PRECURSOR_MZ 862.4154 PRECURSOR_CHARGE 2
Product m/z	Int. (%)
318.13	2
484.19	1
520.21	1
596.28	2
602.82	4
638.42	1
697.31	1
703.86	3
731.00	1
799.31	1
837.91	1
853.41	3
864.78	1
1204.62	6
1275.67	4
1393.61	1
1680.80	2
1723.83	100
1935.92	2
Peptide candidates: {"TTDMAPSKETEMALAK": 0.90}
Calculated mass: 1722.8168 Da
Backbone bonds with an ion: 5 of 15
Taxon: Homo sapiens
Neutral mass: 1722.816 Da
Order taken from the database: T1-D3, P6-E11, M12-A13, L14-K16
Fragment matches: 602.82 is y11++; 1275.67 is y12; 703.86 is y13++; 318.13 is b3; 520.21 is b5; 596.28 is b11++; 1393.61 is b13; 697.31 is b13++; 853.41 is parent-H2O++; 1723.83 is parent

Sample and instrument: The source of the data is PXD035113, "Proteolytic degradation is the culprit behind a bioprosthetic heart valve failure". Origin (species): Homo sapiens. Protease: trypsin. The mass spectrometer was maXis.